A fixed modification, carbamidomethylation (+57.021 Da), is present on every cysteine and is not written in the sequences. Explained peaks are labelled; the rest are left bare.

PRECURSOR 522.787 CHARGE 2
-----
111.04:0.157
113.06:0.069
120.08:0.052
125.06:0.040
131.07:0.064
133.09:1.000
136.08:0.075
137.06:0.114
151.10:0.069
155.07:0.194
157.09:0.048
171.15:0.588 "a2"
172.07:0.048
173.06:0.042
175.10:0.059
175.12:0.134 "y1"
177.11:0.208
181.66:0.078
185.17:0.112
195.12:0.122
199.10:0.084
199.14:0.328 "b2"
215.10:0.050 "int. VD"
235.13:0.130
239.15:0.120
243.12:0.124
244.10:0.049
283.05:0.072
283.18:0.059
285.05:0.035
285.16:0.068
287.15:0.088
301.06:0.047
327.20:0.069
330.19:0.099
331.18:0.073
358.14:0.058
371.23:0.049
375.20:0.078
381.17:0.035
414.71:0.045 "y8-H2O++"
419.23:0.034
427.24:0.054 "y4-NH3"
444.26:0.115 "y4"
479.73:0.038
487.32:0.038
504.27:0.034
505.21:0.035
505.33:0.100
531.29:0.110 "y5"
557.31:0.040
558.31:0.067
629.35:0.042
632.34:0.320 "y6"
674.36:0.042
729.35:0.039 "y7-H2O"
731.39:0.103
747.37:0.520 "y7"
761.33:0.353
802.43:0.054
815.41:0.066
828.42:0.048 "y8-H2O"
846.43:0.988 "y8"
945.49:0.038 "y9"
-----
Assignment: VVVDTSPTAR [99%]
Chemical formula: C44H77N13O16
Bonds covered: 7 of 9
Source protein: CRISPR system Cms protein Csm5 (csm5, P9WJF5)
Residues: 252-261
Precursor neutral mass: 1043.559 Da
Residues whose order the peaks leave open: P7-A9

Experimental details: The sample was sourced from Mycobacterium tuberculosis H37Rv. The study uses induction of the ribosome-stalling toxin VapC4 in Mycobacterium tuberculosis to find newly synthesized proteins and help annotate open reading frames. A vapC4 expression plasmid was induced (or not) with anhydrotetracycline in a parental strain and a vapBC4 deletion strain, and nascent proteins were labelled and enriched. Digestion enzyme: trypsin. MS instrument: Orbitrap Eclipse.